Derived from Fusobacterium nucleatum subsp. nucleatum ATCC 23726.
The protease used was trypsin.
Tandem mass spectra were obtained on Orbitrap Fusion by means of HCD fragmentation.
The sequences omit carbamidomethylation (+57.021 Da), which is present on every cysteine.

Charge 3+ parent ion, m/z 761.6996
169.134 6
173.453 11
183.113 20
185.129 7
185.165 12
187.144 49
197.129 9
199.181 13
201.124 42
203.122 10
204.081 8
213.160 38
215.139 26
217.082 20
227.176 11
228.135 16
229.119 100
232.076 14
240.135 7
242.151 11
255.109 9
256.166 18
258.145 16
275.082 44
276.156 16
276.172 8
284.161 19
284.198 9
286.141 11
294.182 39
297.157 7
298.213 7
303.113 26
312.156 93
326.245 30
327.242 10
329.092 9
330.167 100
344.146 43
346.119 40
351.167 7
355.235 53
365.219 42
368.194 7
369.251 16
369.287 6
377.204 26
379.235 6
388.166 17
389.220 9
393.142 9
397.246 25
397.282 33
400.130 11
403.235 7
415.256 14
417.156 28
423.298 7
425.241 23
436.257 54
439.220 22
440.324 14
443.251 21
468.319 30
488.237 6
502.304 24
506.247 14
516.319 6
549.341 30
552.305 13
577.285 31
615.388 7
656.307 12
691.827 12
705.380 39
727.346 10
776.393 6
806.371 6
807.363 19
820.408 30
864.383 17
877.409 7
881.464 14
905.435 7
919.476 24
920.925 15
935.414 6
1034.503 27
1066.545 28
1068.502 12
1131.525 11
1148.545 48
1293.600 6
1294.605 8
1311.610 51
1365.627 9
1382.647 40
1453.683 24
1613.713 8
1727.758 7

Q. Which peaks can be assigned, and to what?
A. 276.156 -> y(2) +EK, 377.204 -> y(3) +T, 506.247 -> y(4) +E, 577.285 -> y(5) +A, 705.380 -> y(6) +K, 820.408 -> y(7) +D, 919.476 -> y(8) +V, 1034.503 -> y(9) +D, 1148.545 -> y(10) +N, 1311.610 -> y(11) +Y, 656.307 -> y(11)^2, 1382.647 -> y(12) +A, 691.827 -> y(12)^2, 1453.683 -> y(13) +A, 727.346 -> y(13)^2, 1613.713 -> y(14) +C, 807.363 -> y(14)^2, 1727.758 -> y(15) +N, 864.383 -> y(15)^2, 920.925 -> y(16)^2 +I, 229.119 -> b(2) +ID, 330.167 -> b(3) +T, 443.251 -> b(4) +I, 258.145 -> y(2)-H2O, 488.237 -> y(4)-H2O, 1131.525 -> y(10)-NH3, 1293.600 -> y(11)-H2O, 1365.627 -> y(12)-NH3, 312.156 -> b(3)-H2O, 425.241 -> b(4)-H2O, 201.124 -> a(2), 415.256 -> a(4), 187.144 -> internal TI-CO, 197.129 -> internal TI-H2O, 199.181 -> internal II-CO, 204.081 -> internal CA-CO, 215.139 -> internal TI, 217.082 -> internal DT, 227.176 -> internal II, 228.135 -> internal IN, 232.076 -> internal CA, 275.082 -> internal NC, 303.113 -> internal CAA, 346.119 -> internal NCA, 388.166 -> internal INC, 393.142 -> internal YND, 417.156 -> internal NCAA, 1294.605 -> y(11)-H2O iso1

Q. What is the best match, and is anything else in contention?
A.
1) IDTIINCAAYNDVDKAETEK: 0.99

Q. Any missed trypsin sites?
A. 1, namely after K15.

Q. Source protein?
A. dTDP-4-dehydrorhamnose reductase (rfbD, D5RFH7), residues 55 to 74.

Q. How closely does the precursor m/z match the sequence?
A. We calculate m/z 761.6985, so the error is +1.5 ppm.

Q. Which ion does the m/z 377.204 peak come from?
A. At m/z 377.204: y(3), corresponding to the last 3 residues (TEK), charge 1+.